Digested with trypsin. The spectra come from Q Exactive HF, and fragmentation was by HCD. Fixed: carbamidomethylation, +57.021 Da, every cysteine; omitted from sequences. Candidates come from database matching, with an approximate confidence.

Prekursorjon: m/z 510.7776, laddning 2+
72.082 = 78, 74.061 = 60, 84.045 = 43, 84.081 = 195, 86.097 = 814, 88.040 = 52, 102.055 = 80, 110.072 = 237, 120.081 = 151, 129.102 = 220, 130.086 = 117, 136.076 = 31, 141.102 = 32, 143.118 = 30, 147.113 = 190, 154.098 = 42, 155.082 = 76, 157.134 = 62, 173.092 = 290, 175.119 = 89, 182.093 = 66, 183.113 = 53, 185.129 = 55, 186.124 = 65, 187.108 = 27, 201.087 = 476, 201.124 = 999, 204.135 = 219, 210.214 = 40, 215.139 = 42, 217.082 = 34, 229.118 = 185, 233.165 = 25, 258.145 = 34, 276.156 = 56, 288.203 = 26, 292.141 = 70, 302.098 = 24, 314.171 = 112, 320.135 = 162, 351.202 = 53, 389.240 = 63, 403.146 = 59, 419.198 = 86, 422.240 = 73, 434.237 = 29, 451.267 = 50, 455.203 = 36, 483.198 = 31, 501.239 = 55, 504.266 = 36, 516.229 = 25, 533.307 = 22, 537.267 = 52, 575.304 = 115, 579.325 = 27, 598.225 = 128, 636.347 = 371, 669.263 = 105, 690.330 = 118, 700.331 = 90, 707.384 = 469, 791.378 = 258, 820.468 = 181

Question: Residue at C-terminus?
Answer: Residue: arginine (R).

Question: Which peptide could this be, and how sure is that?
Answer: AEIAGQYLR (near certain)

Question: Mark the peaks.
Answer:
immonium E-H2O 84.045
immonium L/I 86.097
immonium E 102.055
immonium Y 136.076
a_2 173.092
y_1 175.119
b_2 201.087
y_2 288.203
b_3 314.171
y_3-NH3 434.237
y_3 451.267
y_4 579.325
y_5 636.347
y_6 707.384
y_7 820.468

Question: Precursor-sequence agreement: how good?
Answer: Computed m/z 510.7773, giving +0.6 ppm error.

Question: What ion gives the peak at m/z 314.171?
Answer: m/z 314.171, ion b_3, the first 3 residues (AEI), charge 1+.